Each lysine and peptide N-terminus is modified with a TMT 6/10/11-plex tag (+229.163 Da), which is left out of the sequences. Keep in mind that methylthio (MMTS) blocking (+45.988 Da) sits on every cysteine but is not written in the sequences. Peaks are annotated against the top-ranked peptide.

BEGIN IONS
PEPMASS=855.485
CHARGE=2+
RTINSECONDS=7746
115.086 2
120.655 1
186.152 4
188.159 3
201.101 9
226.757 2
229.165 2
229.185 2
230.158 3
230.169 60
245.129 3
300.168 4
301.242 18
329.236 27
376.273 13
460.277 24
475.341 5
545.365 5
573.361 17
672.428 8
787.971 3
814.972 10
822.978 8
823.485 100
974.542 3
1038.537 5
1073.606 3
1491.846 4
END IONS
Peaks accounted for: 376.273 (y1); 475.341 (y2); 1038.537 (y7); 329.236 (b1); 460.277 (b2); 573.361 (b3); 672.428 (b4); 974.542 (y7-CH4SO); 1073.606 (y8-CH4SO); 301.242 (a1); 545.365 (a3); 823.485 (parent-CH4SO²⁺); 230.169 (whole tag)
Sequence: VMLVNSM[+15.9949]NTVK (confident)
Monoisotopic mass: 1708.9621 Da; Matched intensity: 83%; Cleavages seen: 6 of 10; Precursor neutral mass: 1708.955 Da

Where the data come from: Organisms in this study: Mus musculus and Rattus norvegicus. The proteins were cleaved with trypsin. Run on Q Exactive HF.